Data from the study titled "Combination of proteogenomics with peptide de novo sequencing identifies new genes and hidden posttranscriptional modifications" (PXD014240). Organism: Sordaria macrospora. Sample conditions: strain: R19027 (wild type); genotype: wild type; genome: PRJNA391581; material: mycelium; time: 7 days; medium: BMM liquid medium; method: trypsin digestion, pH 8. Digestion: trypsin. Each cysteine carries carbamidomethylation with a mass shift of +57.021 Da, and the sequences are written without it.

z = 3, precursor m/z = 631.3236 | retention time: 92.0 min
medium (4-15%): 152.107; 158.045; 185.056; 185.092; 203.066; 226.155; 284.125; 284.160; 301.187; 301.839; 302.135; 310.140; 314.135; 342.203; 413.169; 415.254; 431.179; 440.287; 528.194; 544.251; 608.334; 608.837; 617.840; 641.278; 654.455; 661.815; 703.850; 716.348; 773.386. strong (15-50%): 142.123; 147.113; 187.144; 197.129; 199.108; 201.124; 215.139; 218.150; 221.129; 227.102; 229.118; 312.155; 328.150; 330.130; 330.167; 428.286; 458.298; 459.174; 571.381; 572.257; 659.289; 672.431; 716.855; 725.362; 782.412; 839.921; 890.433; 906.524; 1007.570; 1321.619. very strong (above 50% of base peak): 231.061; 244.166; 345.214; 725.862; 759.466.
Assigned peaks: 147.113 -> y1 +K; 244.166 -> y2 +P; 345.214 -> y3 +T; 458.298 -> y4 +I; 571.381 -> y5 +I; 672.431 -> y6 +T; 759.466 -> y7 +S; 906.524 -> y8 +F; 1007.570 -> y9 +T; 231.061 -> b2 +N(deam)D; 330.130 -> b3 +V; 459.174 -> b4 +E; 572.257 -> b5 +I; 659.289 -> b6 +S; 226.155 -> y2-H2O; 440.287 -> y4-H2O; 608.334 -> y11-H2O++; 641.278 -> b6-H2O; 203.066 -> a2; 302.135 -> a3; 431.179 -> a4; 185.092 -> int. SP; 187.144 -> int. TI-CO; 197.129 -> int. TI-H2O; 199.108 -> int. TP; 201.124 -> int. IS; 215.139 -> int. TI; 227.102 -> int. PE; 229.118 -> int. VE; 310.140 -> int. PET-H2O; 312.155 -> int. EIS-H2O; 314.135 -> int. SPE; 328.150 -> int. PET; 330.167 -> int. EIS; 342.203 -> int. VEI; 415.254 -> int. STII
Likeliest peptide: N(deam)DVEISPETFSTIITPK
ID confidence: confident, 98%
Formula: C84H134N18O31
Calculated mass: 1890.9462 Da
Precursor mass error: +1.4 ppm
Matched intensity: 67%
Bond coverage: 14 of 16
Protein match: MGS-like domain-containing protein (SMACR_05730, A0A8S8ZBR0)
Residues: 391-407
Taxon: Sordaria macrospora